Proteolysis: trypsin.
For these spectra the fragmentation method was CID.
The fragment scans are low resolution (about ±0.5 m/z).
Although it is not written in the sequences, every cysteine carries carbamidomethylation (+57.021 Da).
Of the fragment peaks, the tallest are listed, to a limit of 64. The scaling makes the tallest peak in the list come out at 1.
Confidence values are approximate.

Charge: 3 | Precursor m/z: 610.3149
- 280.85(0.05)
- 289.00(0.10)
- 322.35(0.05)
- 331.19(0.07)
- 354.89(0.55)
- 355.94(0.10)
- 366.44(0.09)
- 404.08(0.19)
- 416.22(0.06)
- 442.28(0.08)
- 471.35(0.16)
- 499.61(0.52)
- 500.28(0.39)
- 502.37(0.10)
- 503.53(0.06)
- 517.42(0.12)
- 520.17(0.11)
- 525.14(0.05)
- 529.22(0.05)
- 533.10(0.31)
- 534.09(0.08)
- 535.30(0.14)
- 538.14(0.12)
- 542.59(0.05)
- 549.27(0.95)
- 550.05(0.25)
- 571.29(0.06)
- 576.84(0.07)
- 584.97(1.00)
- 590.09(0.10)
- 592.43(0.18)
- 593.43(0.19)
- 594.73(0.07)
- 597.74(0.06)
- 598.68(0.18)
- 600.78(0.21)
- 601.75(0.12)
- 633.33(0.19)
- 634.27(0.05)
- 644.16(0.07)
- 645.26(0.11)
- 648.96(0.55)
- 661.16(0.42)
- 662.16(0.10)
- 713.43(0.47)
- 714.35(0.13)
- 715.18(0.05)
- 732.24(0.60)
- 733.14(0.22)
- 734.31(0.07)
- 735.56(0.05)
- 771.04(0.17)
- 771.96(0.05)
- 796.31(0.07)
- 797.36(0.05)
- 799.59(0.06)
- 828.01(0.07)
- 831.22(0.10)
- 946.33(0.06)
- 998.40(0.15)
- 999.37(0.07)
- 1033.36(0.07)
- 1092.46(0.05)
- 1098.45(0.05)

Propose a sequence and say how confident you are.
RHILIYSDVAQEDGGR [confident, 99%]

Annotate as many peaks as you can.
mz,ion
289.00,y3
331.19,y6²⁺
366.44,b9³⁺ or y7²⁺
404.08,y4
416.22,y8²⁺
442.28,b7²⁺
499.61,b8²⁺
517.42,y10²⁺
520.17,b4
533.10,y5
534.09,y5 M+1
549.27,b9²⁺
584.97,b10²⁺
598.68,y11²⁺
633.33,b5
634.27,b5 M+1
644.16,y6-NH3
648.96,b11²⁺
661.16,y6
662.16,y6 M+1
713.43,b12²⁺
732.24,y7
733.14,y7 M+1
771.04,b13²⁺
796.31,b6
831.22,y8
946.33,y9
998.40,b8
999.37,b8 M+1
1033.36,y10